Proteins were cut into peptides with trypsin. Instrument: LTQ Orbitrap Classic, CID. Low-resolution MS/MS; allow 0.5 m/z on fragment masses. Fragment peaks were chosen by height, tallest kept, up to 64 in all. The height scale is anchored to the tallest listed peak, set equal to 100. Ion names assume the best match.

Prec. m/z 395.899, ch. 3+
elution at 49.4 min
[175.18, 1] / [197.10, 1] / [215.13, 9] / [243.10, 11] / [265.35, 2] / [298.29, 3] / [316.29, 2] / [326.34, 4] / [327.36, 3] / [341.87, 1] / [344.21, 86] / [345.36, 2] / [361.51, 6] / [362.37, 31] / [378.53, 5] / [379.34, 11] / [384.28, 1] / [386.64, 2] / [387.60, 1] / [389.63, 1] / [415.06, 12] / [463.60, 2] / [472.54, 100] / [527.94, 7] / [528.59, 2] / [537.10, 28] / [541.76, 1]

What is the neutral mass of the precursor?
Result 1184.675 Da; calc: (m/z − 1.00728) × 3.

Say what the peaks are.
472.54 y8²⁺
537.10 y9²⁺ +E
243.10 b2 +LE
215.13 a2
415.06 b4 or y7²⁺

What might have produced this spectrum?
LEDGIELLKR
Match probability: 0.99